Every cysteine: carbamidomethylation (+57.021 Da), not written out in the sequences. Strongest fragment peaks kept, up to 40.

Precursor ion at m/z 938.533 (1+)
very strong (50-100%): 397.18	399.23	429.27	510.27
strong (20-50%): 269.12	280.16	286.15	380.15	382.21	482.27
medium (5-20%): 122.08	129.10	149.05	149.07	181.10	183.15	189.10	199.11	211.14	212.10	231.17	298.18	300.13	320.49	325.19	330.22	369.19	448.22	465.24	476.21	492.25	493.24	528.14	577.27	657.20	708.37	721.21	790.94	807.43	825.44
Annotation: a(2) 183.15; b(2) 211.14; y(2) 231.17; PNG internal 269.12; PTV-H2O internal 280.16; PTV internal 298.18; NGQ internal 300.13; b(3) 325.19; b(4) 382.21; PNGQ internal 397.18; y(4) 429.27; a(5) 482.27; b(5)-H2O 492.25; b(5)-NH3 493.24; b(5) 510.27; b(7) 708.37; b(8) 807.43; y(8) 825.44
Likeliest peptide: LPNGQPTVL [secure]
Molecular formula: C42H71N11O13
Explained intensity: 57%
Bond coverage: 7 of 8
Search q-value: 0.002
Protein: Forkhead box protein P4 (FOXP4, Q8IVH2)
Precursor neutral mass: 937.526 Da
Order taken from the database: P6-T7

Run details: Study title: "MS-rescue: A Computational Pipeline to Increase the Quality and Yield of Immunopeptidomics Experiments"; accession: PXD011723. The analysed material came from Homo sapiens. Immunopeptidomics of the Jurkat T-cell leukemia line, in which HLA class I peptides were isolated after cell lysis with different detergents at concentrations above or below their critical micelle concentration. The data serve to test a computational pipeline that refines peptide-spectrum assignment using the HLA allele binding specificities of the cell line. The sample: strain: Jurkat; material: cells; health: T-cell acute lymphoblastic leukemia; treatment: lysis with Triton X-100; dose: 0.113% (w/v); detergent concentration: high relative to critical micelle concentration; extract: HLA class I immunoprecipitation (W6/32); fraction: pooled even fractions. These are peptides measured without any protease digest. Spectra from Orbitrap Fusion Lumos.